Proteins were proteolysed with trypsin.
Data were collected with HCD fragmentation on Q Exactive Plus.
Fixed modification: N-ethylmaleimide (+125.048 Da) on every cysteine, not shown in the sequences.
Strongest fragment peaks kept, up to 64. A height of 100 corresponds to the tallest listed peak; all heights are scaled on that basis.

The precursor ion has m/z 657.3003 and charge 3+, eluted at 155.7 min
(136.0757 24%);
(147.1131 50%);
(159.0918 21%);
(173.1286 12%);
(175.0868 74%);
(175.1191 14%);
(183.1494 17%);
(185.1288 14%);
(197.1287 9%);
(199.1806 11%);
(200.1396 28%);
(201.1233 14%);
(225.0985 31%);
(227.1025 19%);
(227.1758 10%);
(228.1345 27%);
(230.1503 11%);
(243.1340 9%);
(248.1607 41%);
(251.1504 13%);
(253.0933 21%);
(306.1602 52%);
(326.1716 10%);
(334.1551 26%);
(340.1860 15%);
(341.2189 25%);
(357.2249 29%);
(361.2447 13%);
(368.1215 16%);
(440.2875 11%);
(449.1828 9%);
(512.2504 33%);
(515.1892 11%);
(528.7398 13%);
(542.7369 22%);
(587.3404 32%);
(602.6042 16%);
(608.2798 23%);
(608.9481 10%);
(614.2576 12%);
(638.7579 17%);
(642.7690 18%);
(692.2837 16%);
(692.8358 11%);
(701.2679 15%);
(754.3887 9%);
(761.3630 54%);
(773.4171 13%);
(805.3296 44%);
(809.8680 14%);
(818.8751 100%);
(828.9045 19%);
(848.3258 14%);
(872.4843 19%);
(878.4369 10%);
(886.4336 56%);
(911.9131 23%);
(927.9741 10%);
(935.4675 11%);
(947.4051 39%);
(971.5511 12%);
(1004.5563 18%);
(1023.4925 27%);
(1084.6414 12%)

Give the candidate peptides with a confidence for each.
FWDHDFVHCAPEITK (very high)

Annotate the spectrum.
147.1131 y1; 159.0918 imm(W); 225.0985 int(DH-CO); 227.1025 int(PE); 230.1503 y2-H2O; 243.1340 int(EI); 248.1607 y2; 253.0933 int(DH); 306.1602 a2; 334.1551 b2; 340.1860 int(PEI); 361.2447 y3; 368.1215 int(DHD); 449.1828 b3; 512.2504 y8++; 515.1892 int(DHDF); 542.7369 b8++; 587.3404 y5; 608.2798 y14+++; 692.2837 b10++; 692.8358 y11++; 701.2679 b5; 761.3630 y12++; 805.3296 b12++; 809.8680 y13-H2O++; 818.8751 y13++; 886.4336 y7; 911.9131 y14++; 947.4051 b7; 1023.4925 y8